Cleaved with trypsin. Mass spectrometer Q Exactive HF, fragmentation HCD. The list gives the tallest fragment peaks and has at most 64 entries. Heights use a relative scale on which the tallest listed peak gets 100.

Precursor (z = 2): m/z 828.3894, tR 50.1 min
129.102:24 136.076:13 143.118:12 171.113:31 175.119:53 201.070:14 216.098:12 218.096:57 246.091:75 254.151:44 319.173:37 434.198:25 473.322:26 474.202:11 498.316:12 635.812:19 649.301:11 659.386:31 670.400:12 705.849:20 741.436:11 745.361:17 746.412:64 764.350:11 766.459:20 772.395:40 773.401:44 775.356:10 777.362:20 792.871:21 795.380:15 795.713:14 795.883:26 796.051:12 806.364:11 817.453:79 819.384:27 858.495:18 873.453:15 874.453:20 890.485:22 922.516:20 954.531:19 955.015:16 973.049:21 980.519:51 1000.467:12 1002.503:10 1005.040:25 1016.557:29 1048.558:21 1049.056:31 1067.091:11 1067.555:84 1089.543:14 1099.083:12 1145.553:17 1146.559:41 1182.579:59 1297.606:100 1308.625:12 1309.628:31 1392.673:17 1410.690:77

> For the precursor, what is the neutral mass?
From (m/z − 1.00728) × 2 we get 1654.764 Da.

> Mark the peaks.
m/z 175.119: y1 +R
m/z 473.322: y4 +GLK
m/z 659.386: y6 +GE
m/z 746.412: y7 +S
m/z 817.453: y8 +A
m/z 980.519: y9 +Y
m/z 1067.555: y10 +S
m/z 1182.579: y11 +D
m/z 1297.606: y12 +D
m/z 649.301: y12++
m/z 1410.690: y13 +L
m/z 705.849: y13++
m/z 792.871: y14++ +C(+71.04)
m/z 246.091: b2 +AC(+71.04)
m/z 474.202: b4 +LD
m/z 1392.673: y13-H2O
m/z 218.096: a2
m/z 819.384: precursor-H2O++
m/z 143.118: internal-GL-CO
m/z 171.113: internal-GL
m/z 216.098: internal-ASG
m/z 136.076: Imm-Y

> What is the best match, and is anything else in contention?
AC(+71.04)LDDSYASGEGLKR - strong

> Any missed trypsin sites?
The number of missed sites is 1: after K14.